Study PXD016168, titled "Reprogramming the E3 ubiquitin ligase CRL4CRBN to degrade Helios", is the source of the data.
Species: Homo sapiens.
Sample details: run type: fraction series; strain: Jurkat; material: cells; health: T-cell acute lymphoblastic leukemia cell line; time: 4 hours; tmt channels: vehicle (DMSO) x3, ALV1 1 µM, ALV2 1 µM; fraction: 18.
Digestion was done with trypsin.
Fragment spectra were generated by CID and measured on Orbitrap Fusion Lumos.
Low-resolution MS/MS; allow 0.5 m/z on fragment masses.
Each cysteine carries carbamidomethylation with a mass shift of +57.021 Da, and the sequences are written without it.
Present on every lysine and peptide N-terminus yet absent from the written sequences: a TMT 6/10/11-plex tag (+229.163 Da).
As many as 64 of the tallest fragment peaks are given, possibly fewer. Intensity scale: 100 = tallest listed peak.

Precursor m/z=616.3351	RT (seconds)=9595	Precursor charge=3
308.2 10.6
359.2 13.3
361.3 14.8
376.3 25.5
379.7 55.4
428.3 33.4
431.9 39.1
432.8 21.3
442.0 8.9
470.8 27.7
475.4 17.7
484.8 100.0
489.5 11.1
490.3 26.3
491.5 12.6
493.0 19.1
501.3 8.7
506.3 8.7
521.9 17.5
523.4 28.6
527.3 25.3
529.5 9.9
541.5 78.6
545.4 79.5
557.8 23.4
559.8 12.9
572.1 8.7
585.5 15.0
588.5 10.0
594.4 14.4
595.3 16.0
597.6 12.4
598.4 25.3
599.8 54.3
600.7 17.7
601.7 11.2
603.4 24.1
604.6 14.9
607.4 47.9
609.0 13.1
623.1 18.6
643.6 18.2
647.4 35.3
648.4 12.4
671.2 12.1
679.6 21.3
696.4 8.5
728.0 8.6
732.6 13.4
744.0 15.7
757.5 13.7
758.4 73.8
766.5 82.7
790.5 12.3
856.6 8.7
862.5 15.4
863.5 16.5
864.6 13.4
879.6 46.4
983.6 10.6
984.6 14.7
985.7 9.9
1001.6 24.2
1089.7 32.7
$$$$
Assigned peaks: y3 +SVR 361.3, y4 +E 490.3, y5 +I 603.4, y6 +Y 766.5, y7 +I 879.6, y9 +PL 1089.7, y9^2+ 545.4, b1 +E 359.2, b2 +F 506.3, b4 +HD 758.4, b4^2+ 379.7, b5^2+ +P 428.3, b6^2+ +L 484.8, b7^2+ +I 541.5, b8^2+ +Y 623.1, b9^2+ +I 679.6, b10^2+ +E 744.0
Best hit: EFHDPLIYIESVR
How sure: 0.99
Mods: only the fixed ones | Explained intensity: 47% | Backbone bonds with an ion: 9 of 12 | Protein match: Protein Jumonji (JARID2, Q92833) | Location: 566-578 | Measured neutral mass: 1845.983 Da | Stretches of unproven order: H3-D4, S11-R13